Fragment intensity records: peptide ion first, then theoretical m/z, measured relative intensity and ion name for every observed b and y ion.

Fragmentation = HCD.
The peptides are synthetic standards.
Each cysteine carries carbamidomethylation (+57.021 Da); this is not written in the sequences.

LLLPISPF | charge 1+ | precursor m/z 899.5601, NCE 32
166.086	6	y1
227.175	48	b2
263.139	98	y2
340.259	14	b3
350.171	100	y3
437.312	20	b4
550.396	4	b5
560.308	65	y5
637.428	6	b6
673.392	13	y6

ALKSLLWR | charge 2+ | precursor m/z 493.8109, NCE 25
175.119	6	y1
185.128	14	b2
313.223	5	b3
361.198	8	y2
400.255	8	b4
401.750	100	y6++
458.292	18	y7++
474.282	14	y3
513.340	5	b5
587.366	16	y4
626.424	3	b6
674.398	78	y5
802.493	34	y6
812.503	2	b7

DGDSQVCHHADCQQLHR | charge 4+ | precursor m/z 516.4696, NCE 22
173.056	17	b2
288.083	17	b3
520.902	33	y12+++
563.588	17	y13+++
592.599	100	y14+++
630.941	67	y15+++

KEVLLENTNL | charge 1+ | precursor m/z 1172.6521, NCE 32
246.145	7	y2
258.145	27	b2
357.213	33	b3
470.297	60	b4
583.381	100	b5
590.278	5	y5
712.424	84	b6
816.446	8	y7
826.467	32	b7
927.515	34	b8
1041.557	29	b9

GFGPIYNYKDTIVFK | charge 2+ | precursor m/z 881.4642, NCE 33
147.113	45	y1
205.097	13	b2
262.119	11	b3
294.181	100	y2
359.171	9	b4
393.250	31	y3
472.255	12	b5
506.334	6	y4
507.287	2	y8++
607.381	12	y5
628.801	3	b11++
635.319	6	b6
645.840	24	y10++
685.343	3	b12++
702.382	6	y11++
722.408	16	y6
750.909	24	y12++
779.419	33	y13++
850.503	19	y7
852.953	4	y14++
1013.567	21	y8
1040.520	3	b9
1127.609	37	y9
1155.547	4	b10
1256.595	10	b11
1290.673	47	y10
1369.679	10	b12
1403.757	7	y11
1468.747	8	b13
1500.810	5	y12
1557.831	5	y13

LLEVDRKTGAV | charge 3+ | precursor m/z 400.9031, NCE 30
118.086	14	y1
189.123	11	y2
227.175	7	b2
246.145	2	y3
316.198	7	y6++
347.193	4	y4
373.711	6	y7++
423.246	24	y8++
487.767	95	y9++
544.309	100	y10++
631.389	7	y6
746.416	14	y7
845.484	21	y8
974.527	6	y9

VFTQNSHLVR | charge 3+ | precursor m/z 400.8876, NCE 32
175.119	38	y1
247.144	12	b2
262.669	9	y4++
274.187	24	y2
306.185	5	y5++
363.206	9	y6++
387.271	35	y3
427.236	9	y7++
477.759	40	y8++
524.330	29	y4
551.294	10	y9++
611.362	40	y5
725.405	100	y6
853.464	28	y7
954.512	6	y8

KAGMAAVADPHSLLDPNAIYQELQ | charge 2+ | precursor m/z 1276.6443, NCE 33
147.076	23	y1
200.139	3	b2
257.161	2	b3
260.160	15	y2
388.201	7	b4
389.203	4	y3
459.238	12	b5
517.262	6	y4
530.276	17	b6
568.779	4	b12++
625.322	4	b13++
629.344	23	b7
680.325	8	y5
681.864	3	b14++
700.381	13	b8
739.377	21	b15++
787.903	1	b16++
815.408	100	b9
844.925	14	b17++
880.443	33	b18++
912.461	3	b10
936.985	17	b19++
1018.517	8	b20++
1049.520	9	b11
1075.542	11	y9
1082.546	4	b21++
1083.047	2	y20++
1136.552	6	b12
1147.068	5	b22++
1203.610	2	b23++
1249.636	7	b13
1362.720	7	b14
1477.747	11	b15

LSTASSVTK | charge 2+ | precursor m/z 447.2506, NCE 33
147.113	18	y1
201.123	36	b2
248.160	53	y2
347.229	16	y3
434.261	21	y4
521.293	60	y5
547.272	4	b6
592.330	60	y6
693.378	100	y7
780.410	93	y8

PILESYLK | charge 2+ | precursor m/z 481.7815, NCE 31
147.113	16	y1
211.144	37	b2
260.197	12	y2
324.228	6	b3
423.260	5	y3
453.271	7	b4
510.292	18	y4
540.303	4	b5
639.335	19	y5
703.366	2	b6
752.419	100	y6
865.503	32	y7

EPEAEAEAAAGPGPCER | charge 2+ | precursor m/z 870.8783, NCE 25
175.119	5	y1
227.103	4	b2
304.162	3	y2
356.145	3	b3
427.182	9	b4
556.225	9	b5
561.245	10	y4
618.266	4	y5
627.262	12	b6
657.791	1	y13++
693.309	1	y14++
715.319	53	y6
756.305	10	b7
772.341	100	y7
806.357	5	y16++
827.342	11	b8
843.378	60	y8
898.379	14	b9
914.415	45	y9
969.416	14	b10
985.452	39	y10
1026.438	6	b11
1114.495	25	y11
1185.532	28	y12
1314.574	10	y13
1385.611	5	y14
1514.654	2	y15

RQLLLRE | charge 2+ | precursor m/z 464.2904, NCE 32
148.060	26	y1
256.171	5	b4++
285.167	15	b2
304.162	7	y2
390.764	73	b6++
398.251	41	b3
417.246	13	y3
511.335	100	b4
530.330	23	y4
624.419	94	b5
643.414	57	y5
771.472	84	y6